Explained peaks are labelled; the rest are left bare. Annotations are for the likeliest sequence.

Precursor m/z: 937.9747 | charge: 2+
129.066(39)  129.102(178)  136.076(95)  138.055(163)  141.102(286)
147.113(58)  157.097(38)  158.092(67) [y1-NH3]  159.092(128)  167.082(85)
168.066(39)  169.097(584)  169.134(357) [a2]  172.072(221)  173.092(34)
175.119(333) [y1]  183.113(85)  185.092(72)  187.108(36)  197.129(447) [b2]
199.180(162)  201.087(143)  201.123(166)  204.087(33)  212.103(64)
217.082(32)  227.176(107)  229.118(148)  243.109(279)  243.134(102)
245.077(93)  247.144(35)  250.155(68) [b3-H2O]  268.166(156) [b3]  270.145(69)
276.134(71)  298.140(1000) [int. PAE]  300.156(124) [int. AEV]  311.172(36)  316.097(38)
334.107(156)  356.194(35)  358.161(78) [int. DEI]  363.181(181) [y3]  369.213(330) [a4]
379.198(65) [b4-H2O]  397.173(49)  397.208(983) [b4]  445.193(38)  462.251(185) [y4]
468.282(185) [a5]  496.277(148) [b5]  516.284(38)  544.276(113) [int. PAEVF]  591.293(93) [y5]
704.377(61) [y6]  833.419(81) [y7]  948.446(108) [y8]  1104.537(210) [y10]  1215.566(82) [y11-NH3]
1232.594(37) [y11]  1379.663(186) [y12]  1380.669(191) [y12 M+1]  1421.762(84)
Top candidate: VPAEVFQGVDEIEVGMR (0.99)
Formula: C82H131N21O27S | Error: +5.6 ppm | Explained intensity: 59% | Cleavages seen: 13 of 16 | Neutral mass: 1873.935 Da

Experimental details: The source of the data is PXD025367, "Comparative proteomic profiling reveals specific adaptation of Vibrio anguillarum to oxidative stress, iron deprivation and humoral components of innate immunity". The sample was prepared from Vibrio anguillarum. The enzyme used for digestion was trypsin. Note that the data were acquired on Q Exactive with HCD fragmentation.